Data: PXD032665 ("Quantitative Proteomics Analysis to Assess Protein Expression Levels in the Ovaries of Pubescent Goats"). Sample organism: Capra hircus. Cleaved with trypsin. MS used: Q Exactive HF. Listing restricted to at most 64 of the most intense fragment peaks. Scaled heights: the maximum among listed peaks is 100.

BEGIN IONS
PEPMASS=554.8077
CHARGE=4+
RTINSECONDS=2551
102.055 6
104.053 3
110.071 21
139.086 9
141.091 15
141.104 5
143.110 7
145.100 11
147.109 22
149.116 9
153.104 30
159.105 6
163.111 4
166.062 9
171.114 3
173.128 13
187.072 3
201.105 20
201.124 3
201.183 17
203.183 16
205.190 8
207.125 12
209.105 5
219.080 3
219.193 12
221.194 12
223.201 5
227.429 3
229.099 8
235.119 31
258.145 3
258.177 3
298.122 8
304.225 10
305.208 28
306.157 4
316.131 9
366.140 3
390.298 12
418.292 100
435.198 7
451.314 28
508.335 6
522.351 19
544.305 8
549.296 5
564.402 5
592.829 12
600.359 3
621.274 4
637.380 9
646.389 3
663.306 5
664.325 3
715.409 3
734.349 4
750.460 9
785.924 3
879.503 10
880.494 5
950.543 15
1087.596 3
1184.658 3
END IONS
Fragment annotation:
418.292,b1
451.314,y1
110.071,H immonium
522.351,y2
950.543,y6
390.298,a1
592.829,y8++
879.503,y5
637.380,y3
750.460,y4
316.131,internal PMS
298.122,internal PMS-H2O
544.305,y7++
435.198,internal EPHA
102.055,E immonium
663.306,internal PHAELD
306.157,internal PHA
1087.596,y7
258.145,internal SLG
104.053,M immonium
646.389,b3
715.409,b4-H2O
1184.658,y8
785.924,y12++
Plausible peptides:
* [iTRAQ8plex]-IPMSLGEPHAELDAK[iTRAQ8plex]: 99%
Mods: an iTRAQ 8-plex tag on the N-terminus and an iTRAQ 8-plex tag on K15
Elemental formula: C84[13C]14H162N24[15N]2O29S
Precursor mass error: -5.2 ppm
Share of listed intensity explained: 44%
Backbone bonds with an ion: 10 of 14
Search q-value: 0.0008
Order not fixed by the main ion series: P2-M3, S4-E7